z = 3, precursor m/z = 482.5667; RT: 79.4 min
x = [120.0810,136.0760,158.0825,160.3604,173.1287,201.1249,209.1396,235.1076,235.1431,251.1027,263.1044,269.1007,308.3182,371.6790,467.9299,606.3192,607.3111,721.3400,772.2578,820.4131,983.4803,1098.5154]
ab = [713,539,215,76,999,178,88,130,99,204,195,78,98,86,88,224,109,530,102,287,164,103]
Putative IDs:
- SLFDYVDFFHR (confidence 99%)
Formula: C70H92N16O18
Monoisotopic mass: 1444.6776 Da
Precursor error: +0.5 ppm
Explained intensity: 77%
Protein match: DNA, SC113 (AO090120000075, Q2U6W0)
Residues: 443-453
Species: Aspergillus oryzae
Marked peaks: 173.1287 [a2], 120.0810 [immonium F], 136.0760 [immonium Y], 721.3400 [y5], 820.4131 [y6], 606.3192 [y4], 263.1044 [int. FD], 201.1249 [b2], 983.4803 [y7], 235.1076 [int. FD-CO], 1098.5154 [y8]

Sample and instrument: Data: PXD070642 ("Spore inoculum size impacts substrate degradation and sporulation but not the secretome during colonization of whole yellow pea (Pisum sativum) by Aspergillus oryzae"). Organisms in this study: Lathyrus oleraceus and Aspergillus oryzae RIB40. The study asks how spore inoculum size affects solid-state fermentation of whole yellow pea by Aspergillus oryzae, grown for 7 days. Aqueous extracts of colonized peas from different inoculum sizes were compared by secretome proteomics, alongside enzyme assays, colonization, biomass loss and sporulation. Experimental condition: material: aqueous extract of colonized pea; time: 7 days; medium: whole yellow pea (solid-state fermentation). Protease for the digest: trypsin. The spectra were recorded on Orbitrap Exploris 480.